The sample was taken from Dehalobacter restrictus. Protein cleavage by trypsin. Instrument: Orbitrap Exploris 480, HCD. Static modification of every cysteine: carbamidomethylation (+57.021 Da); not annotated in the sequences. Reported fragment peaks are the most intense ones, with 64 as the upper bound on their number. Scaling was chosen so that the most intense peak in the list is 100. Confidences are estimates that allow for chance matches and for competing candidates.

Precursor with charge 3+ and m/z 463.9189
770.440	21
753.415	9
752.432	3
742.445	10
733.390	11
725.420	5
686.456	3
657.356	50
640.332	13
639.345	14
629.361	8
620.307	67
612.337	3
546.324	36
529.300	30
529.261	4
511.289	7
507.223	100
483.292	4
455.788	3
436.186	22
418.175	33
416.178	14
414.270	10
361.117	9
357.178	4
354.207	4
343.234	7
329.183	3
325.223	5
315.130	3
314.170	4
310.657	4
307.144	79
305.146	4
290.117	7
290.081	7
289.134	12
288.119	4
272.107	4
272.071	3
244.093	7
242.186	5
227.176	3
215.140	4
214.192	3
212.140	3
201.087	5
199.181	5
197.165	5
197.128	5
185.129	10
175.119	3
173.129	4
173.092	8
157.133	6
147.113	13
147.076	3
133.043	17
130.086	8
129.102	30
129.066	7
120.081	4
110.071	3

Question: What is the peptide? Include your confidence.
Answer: KITADQLLAECK
Match confidence: confident, 99%

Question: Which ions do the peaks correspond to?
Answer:
ion	m/z
y1-H2O	129.10
y1-NH3	130.09
imm C(cam)	133.04
y1	147.11
int(LA-CO)	157.13
int(TA)	173.09
int(LA)	185.13
int(IT-H2O)	197.13
int(LL-CO)	199.18
int(AE)	201.09
a2	214.19
int(IT)	215.14
int(LL)	227.18
b2	242.19
int(DQ)	244.09
int(EC-H2O)	272.07
int(TAD)	288.12
y2-H2O	289.13
int(EC)	290.08
y2-NH3	290.12
y2	307.14
y5 2+	310.66
int(LAE)	314.17
int(ADQ)	315.13
b3-H2O	325.22
b6 2+	329.18
b3	343.23
int(DQL)	357.18
int(AEC)	361.12
b4	414.27
int(TADQ)	416.18
y3-H2O	418.18
y3	436.19
y4	507.22
b5-H2O	511.29
b5	529.30
y5	620.31
a6	629.36
b6-H2O	639.35
b6-NH3	640.33
b6	657.36
y6	733.39
a7	742.45
b7-H2O	752.43
b7-NH3	753.42
b7	770.44